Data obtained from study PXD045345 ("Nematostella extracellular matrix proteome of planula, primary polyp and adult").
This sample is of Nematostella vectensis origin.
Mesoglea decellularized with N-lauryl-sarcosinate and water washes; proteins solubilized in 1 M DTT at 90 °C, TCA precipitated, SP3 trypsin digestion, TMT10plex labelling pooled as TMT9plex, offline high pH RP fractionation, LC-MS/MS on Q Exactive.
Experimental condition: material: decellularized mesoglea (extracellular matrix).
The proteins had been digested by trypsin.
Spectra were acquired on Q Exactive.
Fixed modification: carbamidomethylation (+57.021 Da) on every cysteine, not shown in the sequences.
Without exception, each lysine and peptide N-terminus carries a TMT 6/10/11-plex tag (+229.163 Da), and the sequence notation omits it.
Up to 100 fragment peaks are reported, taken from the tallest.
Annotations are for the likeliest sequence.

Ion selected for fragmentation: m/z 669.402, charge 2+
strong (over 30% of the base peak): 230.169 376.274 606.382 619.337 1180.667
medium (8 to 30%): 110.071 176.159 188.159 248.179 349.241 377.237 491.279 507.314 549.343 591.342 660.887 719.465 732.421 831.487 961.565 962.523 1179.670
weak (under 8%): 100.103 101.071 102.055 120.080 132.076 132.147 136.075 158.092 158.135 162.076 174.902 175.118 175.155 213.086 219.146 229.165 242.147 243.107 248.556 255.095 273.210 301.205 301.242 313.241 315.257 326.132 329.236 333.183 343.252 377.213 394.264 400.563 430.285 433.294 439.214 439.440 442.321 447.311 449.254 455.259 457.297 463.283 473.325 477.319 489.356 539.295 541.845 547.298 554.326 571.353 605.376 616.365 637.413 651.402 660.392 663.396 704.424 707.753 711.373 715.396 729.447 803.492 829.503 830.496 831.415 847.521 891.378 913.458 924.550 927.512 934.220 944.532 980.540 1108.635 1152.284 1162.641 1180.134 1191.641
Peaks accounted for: y1 +K 376.274 | y2 +M 507.314 | y3 +V 606.382 | y4 +I 719.465 | y5 +Q 847.521 | y6 +N 961.565 | b1 +F 377.237 | b2 +N 491.279 | b3 +Q 619.337 | b4 +I 732.421 | b5 +V 831.487 | b6 +M 962.523 | y5-NH3 830.496 | b4-NH3 715.396 | a1 349.241 | a2 463.283 | a3 591.342 | a4 704.424 | a5 803.492 | precursor-H2O 2+ 660.392 | precursor-NH3 2+ 660.887 | int. QI 242.147 | int. NQ 243.107 | int. NQIV 455.259 | immonium Q 101.071 | immonium F 120.080 | cleaved tag 230.169
Candidates:
1. FNQIVMK, 0.99
Explained intensity: 60%
Backbone bonds with an ion: 6 of 6
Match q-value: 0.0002
Precursor neutral mass: 1336.789 Da